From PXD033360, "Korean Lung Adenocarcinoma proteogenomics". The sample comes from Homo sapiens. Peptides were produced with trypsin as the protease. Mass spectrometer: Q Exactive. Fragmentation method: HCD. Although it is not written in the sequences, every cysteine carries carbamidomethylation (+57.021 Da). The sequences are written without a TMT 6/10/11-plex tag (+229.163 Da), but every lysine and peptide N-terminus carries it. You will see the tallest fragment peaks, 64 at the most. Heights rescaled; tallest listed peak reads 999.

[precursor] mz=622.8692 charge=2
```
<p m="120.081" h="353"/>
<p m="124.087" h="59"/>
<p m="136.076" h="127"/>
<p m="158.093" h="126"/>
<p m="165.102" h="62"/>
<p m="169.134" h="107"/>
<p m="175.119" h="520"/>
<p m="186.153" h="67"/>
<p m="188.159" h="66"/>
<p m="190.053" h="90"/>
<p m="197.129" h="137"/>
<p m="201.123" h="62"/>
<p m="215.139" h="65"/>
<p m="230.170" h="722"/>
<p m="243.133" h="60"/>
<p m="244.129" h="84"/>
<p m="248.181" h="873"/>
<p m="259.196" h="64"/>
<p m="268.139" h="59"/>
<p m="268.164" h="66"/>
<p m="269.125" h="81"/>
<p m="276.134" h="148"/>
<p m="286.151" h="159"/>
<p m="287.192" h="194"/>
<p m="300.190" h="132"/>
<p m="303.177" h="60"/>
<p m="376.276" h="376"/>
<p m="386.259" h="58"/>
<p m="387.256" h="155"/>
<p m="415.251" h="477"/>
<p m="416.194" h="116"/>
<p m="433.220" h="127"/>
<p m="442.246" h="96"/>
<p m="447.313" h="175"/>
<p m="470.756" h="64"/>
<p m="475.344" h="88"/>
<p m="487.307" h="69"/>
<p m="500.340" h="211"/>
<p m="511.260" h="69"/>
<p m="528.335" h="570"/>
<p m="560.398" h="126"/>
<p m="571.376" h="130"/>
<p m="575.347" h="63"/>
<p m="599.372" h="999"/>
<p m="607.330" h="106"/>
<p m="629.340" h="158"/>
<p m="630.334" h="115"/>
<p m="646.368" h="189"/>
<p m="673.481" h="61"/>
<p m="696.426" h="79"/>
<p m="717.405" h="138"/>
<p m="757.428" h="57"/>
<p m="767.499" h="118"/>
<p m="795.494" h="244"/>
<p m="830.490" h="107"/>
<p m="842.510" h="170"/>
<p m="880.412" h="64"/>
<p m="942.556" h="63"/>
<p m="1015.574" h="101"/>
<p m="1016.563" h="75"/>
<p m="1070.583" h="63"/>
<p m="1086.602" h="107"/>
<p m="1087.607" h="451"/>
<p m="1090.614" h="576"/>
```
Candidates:
* GQLAPVFQR, near certain, 99%
Modified residues: only the fixed ones | Molecular formula: C54[13C]4H94N15[15N]O14 | Mass error: -0.1 ppm | Intensity explained: 56% | Bond coverage: 8 of 8 | Residues whose order the peaks leave open: none
What each peak is:
  175.12 y1
  303.18 y2
  646.37 y5
  717.41 y6
  830.49 y7
  287.19 b1
  415.25 b2
  528.34 b3
  599.37 b4
  696.43 b5
  795.49 b6
  942.56 b7
  158.09 y1-NH3
  286.15 y2-NH3
  433.22 y3-NH3
  629.34 y5-NH3
  259.20 a1
  387.26 a2
  500.34 a3
  571.38 a4
  767.50 a6
  169.13 int. PV-CO
  197.13 int. PV
  268.16 int. APV
  276.13 int. FQ
  120.08 immonium F
  230.17 cleaved tag